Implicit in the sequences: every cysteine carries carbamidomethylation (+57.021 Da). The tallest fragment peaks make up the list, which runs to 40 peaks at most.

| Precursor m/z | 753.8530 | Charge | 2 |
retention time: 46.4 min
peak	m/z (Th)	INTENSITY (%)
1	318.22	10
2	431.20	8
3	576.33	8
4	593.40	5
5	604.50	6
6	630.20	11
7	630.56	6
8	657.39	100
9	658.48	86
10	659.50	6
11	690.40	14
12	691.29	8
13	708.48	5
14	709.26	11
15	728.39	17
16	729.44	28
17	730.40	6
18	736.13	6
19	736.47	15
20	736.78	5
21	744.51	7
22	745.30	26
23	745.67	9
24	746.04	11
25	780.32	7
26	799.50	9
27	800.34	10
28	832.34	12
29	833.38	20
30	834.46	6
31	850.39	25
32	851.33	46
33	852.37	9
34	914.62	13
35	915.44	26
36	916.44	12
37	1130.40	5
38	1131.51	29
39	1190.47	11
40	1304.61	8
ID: FTQSEDAAPEINGK
Conf.: 99%
Modifications: none
Formula: C64H99N17O25
Taxon: Prymnesium parvum
Neutral mass: 1505.691 Da
Order taken from the database: F1-E5, P9-E10, N12-K14
Marked peaks:
y(3) 318.22
y(4) 431.20
b(5)-NH3 576.33
b(5) 593.40
y(6) 657.39
b(6)-H2O 690.40
b(6) 708.48
y(7) 728.39
p-NH3++ 745.67
y(8) 799.50
b(8)-H2O 832.34
b(8)-NH3 833.38
b(8)-NH3 13C 834.46
b(8) 850.39
y(9) 914.62

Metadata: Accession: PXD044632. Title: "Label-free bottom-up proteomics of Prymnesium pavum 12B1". Sampled organism(s): Prymnesium parvum. Conditions of this sample: strain: 12B1; material: lyophilized cell pellet; extract: tryptic peptides (urea/SDS lysate). Protease: trypsin. These are CID spectra acquired on Orbitrap Fusion. Fragment masses are of low resolution, good to about 0.5 m/z.